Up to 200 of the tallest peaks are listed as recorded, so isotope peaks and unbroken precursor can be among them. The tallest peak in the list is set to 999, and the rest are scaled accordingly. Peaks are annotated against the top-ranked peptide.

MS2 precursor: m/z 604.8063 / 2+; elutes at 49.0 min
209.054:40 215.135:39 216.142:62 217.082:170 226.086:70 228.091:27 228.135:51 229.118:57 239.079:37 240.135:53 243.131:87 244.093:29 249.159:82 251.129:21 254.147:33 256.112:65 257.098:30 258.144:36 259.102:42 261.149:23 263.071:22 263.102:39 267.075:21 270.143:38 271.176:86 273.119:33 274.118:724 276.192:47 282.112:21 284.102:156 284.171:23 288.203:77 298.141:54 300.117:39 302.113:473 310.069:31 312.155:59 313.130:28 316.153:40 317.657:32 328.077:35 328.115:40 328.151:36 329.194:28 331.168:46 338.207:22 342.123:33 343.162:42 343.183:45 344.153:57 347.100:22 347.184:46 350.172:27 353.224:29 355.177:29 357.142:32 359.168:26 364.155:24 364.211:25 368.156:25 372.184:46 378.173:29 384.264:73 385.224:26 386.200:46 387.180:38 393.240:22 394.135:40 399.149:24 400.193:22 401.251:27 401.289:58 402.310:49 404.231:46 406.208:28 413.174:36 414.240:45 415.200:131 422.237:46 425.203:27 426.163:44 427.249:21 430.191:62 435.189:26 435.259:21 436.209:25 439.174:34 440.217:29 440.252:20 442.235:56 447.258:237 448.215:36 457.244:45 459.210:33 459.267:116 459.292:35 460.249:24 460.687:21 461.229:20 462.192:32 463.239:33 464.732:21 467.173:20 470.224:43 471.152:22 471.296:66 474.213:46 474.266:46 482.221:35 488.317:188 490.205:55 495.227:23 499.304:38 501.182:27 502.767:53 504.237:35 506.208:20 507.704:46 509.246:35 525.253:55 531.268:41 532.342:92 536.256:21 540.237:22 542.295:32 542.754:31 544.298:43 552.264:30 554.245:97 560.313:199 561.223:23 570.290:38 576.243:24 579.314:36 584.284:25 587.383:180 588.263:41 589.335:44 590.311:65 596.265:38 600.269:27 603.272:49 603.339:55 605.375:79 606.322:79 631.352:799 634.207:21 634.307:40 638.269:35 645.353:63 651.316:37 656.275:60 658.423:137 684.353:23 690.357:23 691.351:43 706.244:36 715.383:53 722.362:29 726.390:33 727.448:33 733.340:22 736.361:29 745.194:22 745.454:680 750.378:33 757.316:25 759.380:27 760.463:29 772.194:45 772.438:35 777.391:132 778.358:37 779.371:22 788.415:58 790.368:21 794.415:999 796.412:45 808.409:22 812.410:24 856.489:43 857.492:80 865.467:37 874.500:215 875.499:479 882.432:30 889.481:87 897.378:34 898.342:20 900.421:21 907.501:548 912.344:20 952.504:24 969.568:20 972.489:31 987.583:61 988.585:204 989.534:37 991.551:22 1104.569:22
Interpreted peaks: 288.20 [y2], 459.27 [y4], 560.31 [y5], 631.35 [y6], 794.42 [y7], 907.50 [y8], 302.11 [b2], 415.20 [b3], 271.18 [y2-NH3], 385.22 [y3-NH3], 777.39 [y7-NH3], 889.48 [y8-H2O], 284.10 [b2-H2O], 274.12 [a2], 228.14 [internal NI], 273.12 [internal TGN], 344.15 [internal ATGN], 386.20 [internal TGNI]
Possible sequences: {"DWLYATGNIR": 0.99}
Modifications: none
Formula: C55H81N15O16
Observed mass: 1207.598 Da
Residues the ladder does not order: D1-W2, G7-N8, I9-R10

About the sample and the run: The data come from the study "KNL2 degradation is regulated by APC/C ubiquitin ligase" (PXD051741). The biological material was derived from Arabidopsis thaliana. Conditions of this sample: extract: IgG bead affinity purification, in-gel tryptic digest. Protein digestion was performed with trypsin. Note that the instrument was maXis.